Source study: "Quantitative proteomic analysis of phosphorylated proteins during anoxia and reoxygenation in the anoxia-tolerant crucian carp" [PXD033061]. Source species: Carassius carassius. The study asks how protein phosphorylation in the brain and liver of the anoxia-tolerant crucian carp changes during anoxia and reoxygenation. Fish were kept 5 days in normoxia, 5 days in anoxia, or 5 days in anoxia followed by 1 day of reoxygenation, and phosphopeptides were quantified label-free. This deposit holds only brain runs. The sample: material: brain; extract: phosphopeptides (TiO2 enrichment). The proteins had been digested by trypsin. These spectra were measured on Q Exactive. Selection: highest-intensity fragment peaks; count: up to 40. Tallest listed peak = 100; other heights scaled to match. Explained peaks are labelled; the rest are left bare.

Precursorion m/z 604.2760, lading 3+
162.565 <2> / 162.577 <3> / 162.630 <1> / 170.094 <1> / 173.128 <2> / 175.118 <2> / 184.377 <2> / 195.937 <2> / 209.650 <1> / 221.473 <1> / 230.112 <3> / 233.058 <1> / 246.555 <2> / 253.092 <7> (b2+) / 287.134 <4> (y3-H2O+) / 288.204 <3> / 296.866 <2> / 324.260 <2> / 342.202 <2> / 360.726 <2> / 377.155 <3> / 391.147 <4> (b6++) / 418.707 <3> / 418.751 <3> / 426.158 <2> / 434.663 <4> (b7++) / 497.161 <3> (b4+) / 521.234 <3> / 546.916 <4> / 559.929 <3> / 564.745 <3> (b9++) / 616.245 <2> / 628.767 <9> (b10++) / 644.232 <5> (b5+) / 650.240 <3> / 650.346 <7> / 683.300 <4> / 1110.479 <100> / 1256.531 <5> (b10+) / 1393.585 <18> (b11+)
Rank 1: DHDEFHSIFQHIQSA
Match probability: 0.99
Elemental formula: C80H111N23O26
Theoretical neutral mass: 1809.8071 Da
Error: -0.5 ppm
Explained intensity: 26%
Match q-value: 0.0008
Specificity: one end was not made by the enzyme